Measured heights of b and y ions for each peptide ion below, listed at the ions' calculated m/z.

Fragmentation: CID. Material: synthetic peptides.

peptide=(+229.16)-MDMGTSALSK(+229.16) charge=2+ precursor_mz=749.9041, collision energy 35
(361.211, 16.1) (b1)
(376.276, 30.1) (y1)
(446.769, 2.1) (y7^2)
(463.308, 32.3) (y2)
(476.238, 100.0) (b2)
(569.802, 4.3) (y9^2)
(576.392, 28.0) (y3)
(607.278, 15.1) (b3)
(647.429, 14.0) (y4)
(664.300, 21.5) (b4)
(734.461, 28.0) (y5)
(765.347, 14.0) (b5)
(835.509, 17.2) (y6)
(852.379, 12.9) (b6)
(892.530, 36.5) (y7)
(923.416, 23.7) (b7)
(1023.571, 85.0) (y8)
(1036.500, 29.0) (b8)
(1123.532, 12.9) (b9)
(1138.598, 28.0) (y9)

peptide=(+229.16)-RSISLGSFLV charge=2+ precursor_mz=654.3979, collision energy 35
(231.170, 2.0) (y2)
(386.271, 1.0) (b1)
(393.755, 1.0) (b5^2)
(422.266, 2.0) (b6^2)
(465.782, 15.0) (b7^2)
(473.303, 1.0) (b2)
(539.316, 63.0) (b8^2)
(586.387, 6.0) (b3)
(595.858, 100.0) (b9^2)
(673.419, 1.0) (b4)
(786.503, 3.0) (b5)
(843.525, 2.0) (b6)
(930.557, 7.0) (b7)
(1077.625, 15.0) (b8)
(1190.709, 2.0) (b9)

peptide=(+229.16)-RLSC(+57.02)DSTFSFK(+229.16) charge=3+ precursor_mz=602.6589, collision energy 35
(293.697, 2.0) (b3^2)
(373.713, 1.0) (b4^2)
(376.276, 16.0) (y1)
(379.226, 1.0) (y4^2)
(386.271, 2.0) (b1)
(431.226, 100.0) (b5^2)
(474.742, 9.0) (b6^2)
(499.355, 2.0) (b2)
(523.344, 18.0) (y2)
(525.266, 22.0) (b7^2)
(530.779, 1.0) (y7^2)
(586.387, 8.0) (b3)
(610.376, 23.0) (y3)
(642.316, 12.0) (b9^2)
(715.850, 7.0) (b10^2)
(757.445, 10.0) (y4)
(858.492, 4.0) (y5)
(861.445, 2.0) (b5)
(945.524, 22.0) (y6)
(948.477, 2.0) (b6)
(1049.525, 4.0) (b7)

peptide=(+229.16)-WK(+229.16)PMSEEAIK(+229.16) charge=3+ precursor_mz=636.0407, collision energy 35
(345.223, 1.0) (y4^2)
(376.276, 57.1) (y1)
(387.257, 54.1) (b2^2)
(416.250, 19.4) (b1)
(435.784, 2.0) (b3^2)
(489.360, 39.8) (y2)
(501.304, 28.6) (b4^2)
(544.820, 32.6) (b5^2)
(560.397, 50.0) (y3)
(567.307, 5.1) (y8^2)
(609.341, 60.2) (b6^2)
(673.863, 100.0) (b7^2)
(689.440, 35.7) (y4)
(709.381, 75.5) (b8^2)
(745.936, 63.3) (y9^2)
(765.923, 30.6) (b9^2)
(773.507, 18.4) (b2)
(818.482, 14.3) (y5)
(905.514, 25.5) (y6)
(1001.601, 2.0) (b4)
(1036.555, 5.1) (y7)
(1088.633, 1.0) (b5)
(1133.607, 52.1) (y8)
(1217.675, 3.1) (b6)
(1346.718, 3.1) (b7)
(1417.755, 3.1) (b8)
(1530.839, 4.1) (b9)

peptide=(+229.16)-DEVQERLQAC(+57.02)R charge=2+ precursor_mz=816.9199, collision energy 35
(345.197, 6.0) (b1)
(402.219, 2.0) (y6^2)
(406.187, 1.0) (y3)
(474.240, 5.0) (b2)
(534.245, 2.0) (y4)
(573.308, 3.0) (b3)
(580.304, 9.0) (y9^2)
(614.330, 2.0) (b8^2)
(644.825, 100.0) (y10^2)
(647.329, 6.0) (y5)
(649.849, 2.0) (b9^2)
(701.367, 4.0) (b4)
(729.864, 6.0) (b10^2)
(803.430, 5.0) (y6)
(830.409, 5.0) (b5)
(986.510, 2.0) (b6)
(1099.594, 2.0) (b7)
(1159.600, 2.0) (y9)
(1227.653, 1.0) (b8)
(1288.643, 2.0) (y10)
(1458.721, 3.0) (b10)

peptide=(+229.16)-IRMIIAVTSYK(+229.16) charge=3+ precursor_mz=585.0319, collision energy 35
(188.642, 6.0) (y1^2)
(250.181, 4.0) (b2^2)
(270.173, 2.0) (y2^2)
(313.689, 3.0) (y3^2)
(315.702, 18.0) (b3^2)
(343.254, 33.0) (b1)
(364.213, 3.0) (y4^2)
(372.244, 11.0) (b4^2)
(376.276, 100.0) (y1)
(428.786, 23.0) (b5^2)
(464.304, 51.0) (b6^2)
(505.808, 2.0) (y7^2)
(513.838, 71.0) (b7^2)
(539.339, 63.0) (y2)
(562.350, 6.0) (y8^2)
(564.362, 90.0) (b8^2)
(607.878, 35.0) (b9^2)
(626.371, 76.0) (y3)
(627.870, 26.0) (y9^2)
(689.410, 43.0) (b10^2)
(705.921, 95.0) (y10^2)
(727.419, 85.0) (y4)
(743.480, 5.0) (b4)
(826.487, 14.0) (y5)
(856.564, 9.0) (b5)
(897.524, 8.0) (y6)
(927.601, 26.0) (b6)
(1010.608, 10.0) (y7)
(1026.670, 16.0) (b7)
(1127.717, 2.0) (b8)
(1214.749, 2.0) (b9)
(1254.733, 2.0) (y9)
(1377.812, 1.0) (b10)

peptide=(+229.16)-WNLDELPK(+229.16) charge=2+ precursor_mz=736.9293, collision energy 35
(376.276, 35.0) (y1)
(415.745, 1.0) (y5^2)
(416.250, 15.0) (b1)
(472.287, 3.0) (y6^2)
(473.328, 100.0) (y2)
(529.308, 2.0) (y7^2)
(530.292, 19.0) (b2)
(586.413, 28.0) (y3)
(643.377, 18.0) (b3)
(715.455, 69.0) (y4)
(758.403, 87.0) (b4)
(830.482, 21.0) (y5)
(887.446, 42.0) (b5)
(943.566, 13.0) (y6)
(1000.530, 45.0) (b6)
(1057.609, 18.0) (y7)
(1097.583, 8.0) (b7)

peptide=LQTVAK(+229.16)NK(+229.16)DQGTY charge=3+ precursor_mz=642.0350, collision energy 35
(242.150, 10.0) (b2)
(283.129, 2.0) (y2)
(340.150, 2.0) (y3)
(343.198, 3.0) (b3)
(435.784, 2.0) (b6^2)
(442.266, 3.0) (b4)
(468.209, 4.0) (y4)
(492.806, 4.0) (b7^2)
(513.303, 5.0) (b5)
(527.772, 2.0) (y7^2)
(583.236, 9.0) (y5)
(671.435, 24.0) (b8^2)
(706.401, 16.0) (y8^2)
(728.948, 22.0) (b9^2)
(741.919, 46.0) (y9^2)
(791.454, 26.0) (y10^2)
(792.977, 22.0) (b10^2)
(821.488, 9.0) (b11^2)
(841.978, 100.0) (y11^2)
(870.561, 1.0) (b6)
(872.012, 4.0) (b12^2)
(906.007, 3.0) (y12^2)
(940.494, 4.0) (y6)
(1054.537, 6.0) (y7)